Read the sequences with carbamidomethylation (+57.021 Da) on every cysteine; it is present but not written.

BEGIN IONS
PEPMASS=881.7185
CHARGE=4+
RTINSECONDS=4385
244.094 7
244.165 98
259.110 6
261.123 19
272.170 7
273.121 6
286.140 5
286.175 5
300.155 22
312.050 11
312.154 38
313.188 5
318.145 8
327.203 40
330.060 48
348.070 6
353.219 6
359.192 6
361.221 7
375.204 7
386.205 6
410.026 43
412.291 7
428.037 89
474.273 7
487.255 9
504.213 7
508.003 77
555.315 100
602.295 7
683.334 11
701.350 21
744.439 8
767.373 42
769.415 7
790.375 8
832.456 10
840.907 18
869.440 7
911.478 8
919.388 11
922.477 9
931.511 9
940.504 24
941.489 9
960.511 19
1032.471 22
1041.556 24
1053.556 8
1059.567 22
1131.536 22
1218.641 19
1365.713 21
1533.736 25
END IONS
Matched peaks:
244.17 → y2 +PK
359.19 → y3 +D
555.32 → y5 +PV
940.50 → y9
1041.56 → y10 +T
286.18 → b3 +TIA
701.35 → b7
869.44 → b9 +PA
1053.56 → b11 +AI
683.33 → b7-H2O
922.48 → b10-H2O
273.12 → int(SGQ)
286.14 → int(DLG)
312.15 → int(PVD)
313.19 → int(AAIG)
318.15 → int(GPY)
353.22 → int(PAAI)
386.21 → int(SGQI)
Candidate: TIATENAPAAIGPYVQGVDLGSMIITSGQIPVDPK [strong, 90%]
Modifications: none
Formula: C156H255N39O51S
Precursor mass error: +4.8 ppm
Matched intensity: 35%
Cleavages seen: 9 of 34
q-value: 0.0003
Precursor neutral mass: 3522.845 Da
Order not fixed by the main ion series: T1-A3, T4-A7, P8-A9, A10-I11, G12-I25, S27-I30, P31-V32, P34-K35

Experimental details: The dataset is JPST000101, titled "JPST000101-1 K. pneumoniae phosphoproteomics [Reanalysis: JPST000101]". Biological source: Klebsiella pneumoniae. The proteins underwent trypsin digestion. The mass spectrometer used for acquisition was TripleTOF 5600.